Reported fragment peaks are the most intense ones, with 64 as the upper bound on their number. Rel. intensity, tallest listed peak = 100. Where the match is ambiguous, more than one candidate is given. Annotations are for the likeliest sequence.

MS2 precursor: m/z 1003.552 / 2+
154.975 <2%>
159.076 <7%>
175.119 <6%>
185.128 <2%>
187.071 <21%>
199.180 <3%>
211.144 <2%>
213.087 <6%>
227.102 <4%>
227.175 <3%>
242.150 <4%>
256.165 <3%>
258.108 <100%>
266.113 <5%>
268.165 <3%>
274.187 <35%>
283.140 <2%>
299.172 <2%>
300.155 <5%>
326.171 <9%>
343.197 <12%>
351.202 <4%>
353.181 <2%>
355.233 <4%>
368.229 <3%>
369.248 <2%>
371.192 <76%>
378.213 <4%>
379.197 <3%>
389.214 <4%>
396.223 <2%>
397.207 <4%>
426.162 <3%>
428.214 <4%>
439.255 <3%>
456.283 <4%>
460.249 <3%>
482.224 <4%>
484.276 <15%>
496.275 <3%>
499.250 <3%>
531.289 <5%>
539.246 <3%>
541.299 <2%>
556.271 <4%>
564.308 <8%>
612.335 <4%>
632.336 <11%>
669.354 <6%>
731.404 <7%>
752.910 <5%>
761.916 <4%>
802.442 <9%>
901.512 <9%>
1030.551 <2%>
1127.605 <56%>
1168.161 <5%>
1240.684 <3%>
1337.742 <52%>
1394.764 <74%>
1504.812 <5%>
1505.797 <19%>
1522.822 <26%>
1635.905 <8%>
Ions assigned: y1 +R 175.119; y2 +V 274.187; y3 +D 389.214; y4 +A 460.249; y5 +A 531.289; y6 +T 632.336; y7 +V 731.404; y8 +A 802.442; y9 +V 901.512; y10 +E 1030.551; y11 +P 1127.605; y11^2+ 564.308; y12 +L 1240.684; y13 +P 1337.742; y14 +G 1394.764; y15 +Q 1522.822; y15^2+ 761.916; y16 +I 1635.905; b2 +DA 187.071; b3 +A 258.108; b4 +L 371.192; b5 +I 484.276; b6 +Q 612.335; b7 +G 669.354; y15-18 1504.812; y15-17 1505.797; y15-18^2+ 752.910; b4-18 353.181; a2 159.076; a4 343.197; a5 456.283; int. AL 185.128; int. LI-28 199.180; int. PL 211.144; int. PE 227.102; int. LI 227.175; int. IQ 242.150; int. AAL 256.165; int. GPL 268.165; int. QGP 283.140; int. IQG 299.172; int. EVA 300.155; int. PEV 326.171; int. LIQ 355.233; int. AALI 369.248; int. IQGP 396.223; int. PEVA 397.207; int. LPEV 439.255; int. PEVAV 496.275
Top candidate: DAALIQGPLPEVAVTAADVR
Conf.: high
Calculated mass: 2005.0844 Da
Share of listed intensity explained: 92%
Bonds covered: 18 of 19
From protein: peptidylprolyl isomerase (THSYN_28850, A0A2K8UG46)
Position in protein: 43-62
Taxon: Candidatus Thiodictyon
Measured neutral mass: 2005.089 Da
Peptide ends: one end was not made by the enzyme
Residues whose order the peaks leave open: D1-A2

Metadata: The sample is from Candidatus Thiodictyon syntrophicum str. Cad16. Purple sulfur bacterium str. Cad16T cultures were incubated in dialysis bags in the Lake Cadagno chemocline for three months. Samples were taken during day (light) and night (dark) to compare the proteome by label-free quantitative proteomics. Conditions of this sample: strain: Cad16T; genome: GCA_002813775.1; material: cells from in situ dialysis bag culture; medium: autotrophic Pfennig's medium II; setting: Lake Cadagno chemocline, in situ. The proteins were cleaved with trypsin. Acquisition: HCD on Q Exactive.